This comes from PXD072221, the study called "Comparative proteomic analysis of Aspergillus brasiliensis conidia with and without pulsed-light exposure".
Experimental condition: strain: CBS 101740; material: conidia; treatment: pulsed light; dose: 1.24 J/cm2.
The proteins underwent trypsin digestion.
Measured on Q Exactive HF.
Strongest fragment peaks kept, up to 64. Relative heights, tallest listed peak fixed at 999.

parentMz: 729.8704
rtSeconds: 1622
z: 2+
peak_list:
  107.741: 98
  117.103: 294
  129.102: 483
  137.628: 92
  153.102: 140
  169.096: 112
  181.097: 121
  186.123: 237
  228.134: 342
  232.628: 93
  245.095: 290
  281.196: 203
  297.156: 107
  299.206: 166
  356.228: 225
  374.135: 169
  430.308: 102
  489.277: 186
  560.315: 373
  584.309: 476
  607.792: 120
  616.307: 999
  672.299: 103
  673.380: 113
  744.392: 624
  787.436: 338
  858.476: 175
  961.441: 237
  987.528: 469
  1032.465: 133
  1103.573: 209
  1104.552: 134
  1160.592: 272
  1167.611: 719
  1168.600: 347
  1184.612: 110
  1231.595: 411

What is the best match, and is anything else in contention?
1) VQPM(ox)EANIASVQR [99%]

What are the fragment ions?
b2: 228.13
internal PM(ox)E: 374.14
y4: 489.28
y5: 560.32
y11-64^2+: 584.31
y11-17^2+: 607.79
y11^2+: 616.31
b6: 672.30
y7: 787.44
y8: 858.48
y9: 987.53
y11-64: 1167.61
y11: 1231.60

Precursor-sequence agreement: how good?
Calculation gives m/z 729.8721, hence an error of -2.3 ppm.